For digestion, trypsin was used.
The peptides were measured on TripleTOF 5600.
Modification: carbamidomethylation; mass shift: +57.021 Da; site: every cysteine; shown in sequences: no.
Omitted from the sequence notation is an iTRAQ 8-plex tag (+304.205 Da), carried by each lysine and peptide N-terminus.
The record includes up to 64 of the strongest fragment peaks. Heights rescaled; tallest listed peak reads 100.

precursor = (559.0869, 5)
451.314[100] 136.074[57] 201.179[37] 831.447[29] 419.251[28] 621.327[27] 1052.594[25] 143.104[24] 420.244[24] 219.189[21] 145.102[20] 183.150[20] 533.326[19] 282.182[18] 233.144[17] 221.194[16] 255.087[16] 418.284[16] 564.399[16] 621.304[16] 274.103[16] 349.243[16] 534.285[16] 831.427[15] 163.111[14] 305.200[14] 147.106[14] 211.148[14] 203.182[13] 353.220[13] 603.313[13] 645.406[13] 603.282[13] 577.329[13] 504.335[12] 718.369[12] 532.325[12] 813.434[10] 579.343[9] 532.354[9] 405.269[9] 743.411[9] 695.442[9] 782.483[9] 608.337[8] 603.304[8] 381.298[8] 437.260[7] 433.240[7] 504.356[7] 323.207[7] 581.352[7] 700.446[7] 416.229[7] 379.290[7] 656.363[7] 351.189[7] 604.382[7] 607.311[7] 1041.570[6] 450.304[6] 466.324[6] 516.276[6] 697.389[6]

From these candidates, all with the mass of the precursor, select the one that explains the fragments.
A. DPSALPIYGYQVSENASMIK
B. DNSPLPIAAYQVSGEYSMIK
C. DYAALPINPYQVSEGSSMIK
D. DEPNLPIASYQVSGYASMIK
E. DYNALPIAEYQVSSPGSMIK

The answer is B, DNSPLPIAAYQVSGEYSMIK. Matching the b and y ions to the spectrum gives 5 for A, 10 for B, 6 for C, 5 for D and 5 for E.

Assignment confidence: 99%
Annotation:
* 451.31 = y1
* 136.07 = imm(Y)
* 831.45 = b5
* 420.24 = b1
* 282.18 = internal PIA
* 564.40 = y2
* 621.30 = b3
* 274.10 = internal SGE
* 534.29 = b2
* 831.43 = y12-H2O(2+)
* 353.22 = internal PIAA
* 718.37 = b4
* 813.43 = b5-H2O
* 695.44 = y3
* 782.48 = y4
* 603.30 = b3-H2O
* 1041.57 = b7
* 516.28 = b2-H2O